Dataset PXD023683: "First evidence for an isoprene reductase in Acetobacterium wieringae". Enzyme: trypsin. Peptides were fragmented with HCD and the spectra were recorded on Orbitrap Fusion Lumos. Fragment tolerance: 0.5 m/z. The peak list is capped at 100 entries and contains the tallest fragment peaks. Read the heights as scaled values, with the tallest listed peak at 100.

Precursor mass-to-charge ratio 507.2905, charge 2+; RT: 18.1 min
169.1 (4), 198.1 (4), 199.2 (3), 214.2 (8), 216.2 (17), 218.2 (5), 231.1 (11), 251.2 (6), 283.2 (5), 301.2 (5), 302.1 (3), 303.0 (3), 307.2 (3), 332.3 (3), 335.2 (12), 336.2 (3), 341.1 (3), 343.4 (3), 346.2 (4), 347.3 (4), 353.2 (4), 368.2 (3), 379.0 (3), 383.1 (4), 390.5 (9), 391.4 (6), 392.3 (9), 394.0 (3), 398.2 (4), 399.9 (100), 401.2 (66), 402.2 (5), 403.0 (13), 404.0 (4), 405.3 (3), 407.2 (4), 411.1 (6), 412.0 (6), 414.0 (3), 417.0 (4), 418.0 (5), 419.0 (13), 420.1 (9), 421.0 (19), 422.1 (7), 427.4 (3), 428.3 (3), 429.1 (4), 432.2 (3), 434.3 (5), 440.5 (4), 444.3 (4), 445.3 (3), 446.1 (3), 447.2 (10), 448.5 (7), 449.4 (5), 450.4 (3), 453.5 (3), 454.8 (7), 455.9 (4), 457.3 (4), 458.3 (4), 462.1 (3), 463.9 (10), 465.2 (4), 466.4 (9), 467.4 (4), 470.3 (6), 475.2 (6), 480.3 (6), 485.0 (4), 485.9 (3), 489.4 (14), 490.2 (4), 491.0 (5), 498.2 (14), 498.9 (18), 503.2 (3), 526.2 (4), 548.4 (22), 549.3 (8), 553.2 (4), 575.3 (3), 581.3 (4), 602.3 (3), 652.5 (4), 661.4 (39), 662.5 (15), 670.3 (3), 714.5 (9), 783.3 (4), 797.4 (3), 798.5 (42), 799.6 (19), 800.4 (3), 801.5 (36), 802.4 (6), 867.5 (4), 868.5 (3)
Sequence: SKHLTTQAK, probability 99%
Calculated mass: 1012.5665 Da; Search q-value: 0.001; Residues whose order the peaks leave open: none
Assignments: 198.1 is b2-H2O, 216.2 is b2, 218.2 is y2, 335.2 is b3-H2O, 346.2 is y3, 353.2 is b3, 399.9 is y7^2, 447.2 is y4, 463.9 is y8^2, 466.4 is b4, 467.4 is b4+i, 498.2 is precursor-H2O^2, 548.4 is y5, 661.4 is y6, 662.5 is y6+i, 798.5 is y7, 799.6 is y7+i, 867.5 is b8